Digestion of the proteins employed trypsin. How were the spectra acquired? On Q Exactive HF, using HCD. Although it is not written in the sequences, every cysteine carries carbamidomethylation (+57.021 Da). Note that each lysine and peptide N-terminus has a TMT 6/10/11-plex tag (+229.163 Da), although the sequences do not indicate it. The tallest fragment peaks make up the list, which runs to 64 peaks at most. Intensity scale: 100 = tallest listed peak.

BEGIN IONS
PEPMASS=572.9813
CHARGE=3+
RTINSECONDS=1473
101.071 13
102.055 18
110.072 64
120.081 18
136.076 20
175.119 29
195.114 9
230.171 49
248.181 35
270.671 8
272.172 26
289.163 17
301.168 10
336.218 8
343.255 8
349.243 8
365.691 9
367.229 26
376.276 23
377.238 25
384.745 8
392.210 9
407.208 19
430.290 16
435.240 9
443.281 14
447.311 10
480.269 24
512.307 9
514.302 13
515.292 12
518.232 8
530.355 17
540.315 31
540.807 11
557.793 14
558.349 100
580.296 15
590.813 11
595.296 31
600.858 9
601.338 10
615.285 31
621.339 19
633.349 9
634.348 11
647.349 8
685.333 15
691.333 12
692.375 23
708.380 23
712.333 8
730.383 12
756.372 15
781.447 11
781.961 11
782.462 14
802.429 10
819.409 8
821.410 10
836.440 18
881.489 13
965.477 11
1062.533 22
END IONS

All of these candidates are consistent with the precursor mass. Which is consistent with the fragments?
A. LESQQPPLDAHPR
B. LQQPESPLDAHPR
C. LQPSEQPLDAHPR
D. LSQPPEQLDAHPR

(D)
Matched b and y ions per candidate: 6 for A, 6 for B, 7 for C and 13 for D.

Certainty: 99%
Ions assigned:
558.349  b3+
110.072  H immonium
230.171  whole tag
595.296  y5+
175.119  y1+
272.172  y2+
480.269  y4+
708.380  y6+
1062.533  y9+
102.055  E immonium
836.440  y7+
530.355  a3+
430.290  b2+
580.296  y10++
101.071  Q immonium
881.489  b6+
965.477  y8+
819.409  y7-NH3+
343.255  b1+